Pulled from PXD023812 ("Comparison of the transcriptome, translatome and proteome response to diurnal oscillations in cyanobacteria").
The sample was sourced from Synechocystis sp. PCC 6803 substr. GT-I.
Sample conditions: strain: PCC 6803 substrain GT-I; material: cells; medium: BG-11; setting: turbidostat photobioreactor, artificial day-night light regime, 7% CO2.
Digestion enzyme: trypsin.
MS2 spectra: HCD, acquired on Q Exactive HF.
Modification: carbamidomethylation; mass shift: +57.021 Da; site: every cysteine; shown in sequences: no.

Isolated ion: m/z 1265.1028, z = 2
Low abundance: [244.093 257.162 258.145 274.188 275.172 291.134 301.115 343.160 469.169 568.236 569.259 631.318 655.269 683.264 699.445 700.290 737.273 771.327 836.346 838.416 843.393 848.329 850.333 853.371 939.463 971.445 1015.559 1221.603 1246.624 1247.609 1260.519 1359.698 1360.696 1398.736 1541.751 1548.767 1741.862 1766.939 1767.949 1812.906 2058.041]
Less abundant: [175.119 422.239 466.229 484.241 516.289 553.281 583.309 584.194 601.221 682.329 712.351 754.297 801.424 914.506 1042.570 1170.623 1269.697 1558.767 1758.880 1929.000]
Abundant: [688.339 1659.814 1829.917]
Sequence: NS[Formyl]AGNEVAVTCEVQQLLGDNQVR, 85%
Modifications: formylation on S2; Theoretical neutral mass: 2528.1925 Da; Mass error: -0.6 ppm; Share of listed intensity explained: 65%; Backbone bonds with an ion: 18 of 22; Protein match: ATP synthase subunit beta (atpD, P26527)
Identified fragments:
y14 1659.814
y16 1829.917
y6 688.339
y15 1758.880
y4 516.289
y10 1170.623
y8 914.506
y7 801.424
y13 1558.767
y9 1042.570
y11 1269.697
b6-NH3 584.194
y17 1929.000
b6 601.221
y1 175.119
b8-NH3 754.297
y12 1398.736
b7-NH3 683.264
b7 700.290
y16-NH3 1812.906
b9-NH3 853.371
internal NE 244.093
b8 771.327
y5 631.318
y2-NH3 257.162
y18 2058.041
y2 274.188
y15-NH3 1741.862
b10 971.445
b12 1260.519
b3 301.115
y13-NH3 1541.751
internal NEV 343.160